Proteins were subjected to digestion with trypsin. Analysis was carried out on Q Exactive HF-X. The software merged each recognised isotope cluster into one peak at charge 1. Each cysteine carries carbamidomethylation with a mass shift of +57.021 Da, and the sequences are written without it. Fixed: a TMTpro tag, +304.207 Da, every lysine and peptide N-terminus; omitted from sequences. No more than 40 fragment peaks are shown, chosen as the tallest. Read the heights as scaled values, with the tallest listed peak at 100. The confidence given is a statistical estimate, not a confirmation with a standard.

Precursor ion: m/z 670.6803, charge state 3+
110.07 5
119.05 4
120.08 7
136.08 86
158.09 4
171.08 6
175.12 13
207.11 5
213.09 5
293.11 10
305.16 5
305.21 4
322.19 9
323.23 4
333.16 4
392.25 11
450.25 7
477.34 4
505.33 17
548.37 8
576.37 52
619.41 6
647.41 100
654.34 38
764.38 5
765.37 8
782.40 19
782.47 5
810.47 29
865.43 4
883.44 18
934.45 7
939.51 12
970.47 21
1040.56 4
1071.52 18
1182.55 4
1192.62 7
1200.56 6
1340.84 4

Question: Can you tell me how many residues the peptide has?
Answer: 15 residues.

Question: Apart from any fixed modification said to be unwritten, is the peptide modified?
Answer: None.

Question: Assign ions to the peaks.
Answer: y1 +R (175.12), y2 +F (322.19), y3 +Q (450.25), y5 +GF (654.34), y6 +Q (782.40), y7 +T (883.44), y8 +S (970.47), y9 +T (1071.52), y10 +E (1200.56), b1 +S (392.25), b2 +I (505.33), b3 +A (576.37), b4 +A (647.41), b5 +Y (810.47), b6 +E (939.51), b7 +T (1040.56), y1-17 (158.09), y2-17 (305.16), y6-17 (765.37), y7-18 (865.43), y10-18 (1182.55), a2 (477.34), a3 (548.37), a4 (619.41), a5 (782.47), int YE (293.11), int QGF (333.16), imm(F) (120.08), imm(Y) (136.08), tag ion (305.21)

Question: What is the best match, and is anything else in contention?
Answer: SIAAYETSTQGFQFR (0.99)

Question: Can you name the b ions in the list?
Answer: b1, b2, b3, b4, b5, b6 and b7.

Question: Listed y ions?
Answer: y1, y2, y3, y5, y6, y7, y8, y9 and y10.

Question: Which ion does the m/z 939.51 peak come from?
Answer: Identity of m/z 939.51: b6 - the first 6 residues (SIAAYE), charge 1+.